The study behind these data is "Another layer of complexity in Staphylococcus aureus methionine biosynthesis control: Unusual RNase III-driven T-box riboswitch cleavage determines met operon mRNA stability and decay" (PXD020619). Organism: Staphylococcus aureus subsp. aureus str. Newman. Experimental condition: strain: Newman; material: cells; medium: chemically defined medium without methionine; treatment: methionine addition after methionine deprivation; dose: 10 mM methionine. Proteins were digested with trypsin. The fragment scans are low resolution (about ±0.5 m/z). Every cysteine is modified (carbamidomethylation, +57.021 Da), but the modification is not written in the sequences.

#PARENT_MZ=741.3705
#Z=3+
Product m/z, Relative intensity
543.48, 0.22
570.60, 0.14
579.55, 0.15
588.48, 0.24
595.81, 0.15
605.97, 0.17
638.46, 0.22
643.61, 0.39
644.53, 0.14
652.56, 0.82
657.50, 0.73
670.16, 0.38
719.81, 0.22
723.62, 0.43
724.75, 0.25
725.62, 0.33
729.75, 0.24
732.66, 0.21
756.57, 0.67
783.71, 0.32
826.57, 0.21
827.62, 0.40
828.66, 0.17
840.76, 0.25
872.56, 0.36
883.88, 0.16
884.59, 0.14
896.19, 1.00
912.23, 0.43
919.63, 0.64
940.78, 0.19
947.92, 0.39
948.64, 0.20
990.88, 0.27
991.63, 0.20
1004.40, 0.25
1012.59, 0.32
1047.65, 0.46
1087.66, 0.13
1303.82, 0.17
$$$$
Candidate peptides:
#1 SFNNHLADLYGAYVNSTISK[+8.0142] [fairly confident, 90%]
Modifications: a heavy SILAC label on K20; Elemental formula: C93[13C]6H148N24[15N]2O32; Precursor error: +0.1 ppm; Bonds covered: 8 of 19; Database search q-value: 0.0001; Protein: Uncharacterized protein (NWMN_1187, A0A0H3KCG1); Order taken from the database: S1-A7, D8-L9, G11-A12, T17-K20
Identified fragments:
| m/z | ion |
|---|---|
| 543.48 | y5 |
| 579.55 | b10-H2O^2 |
| 588.48 | b10^2 |
| 605.97 | y11^2 |
| 643.61 | b12-H2O^2 |
| 652.56 | b12^2 |
| 657.50 | y6 |
| 719.81 | y13^2 |
| 756.57 | y7 |
| 783.71 | b14^2 |
| 840.76 | b15^2 |
| 883.88 | b16^2 |
| 919.63 | y8 |
| 1012.59 | b9 |
| 1047.65 | y10 |
| 1303.82 | b12 |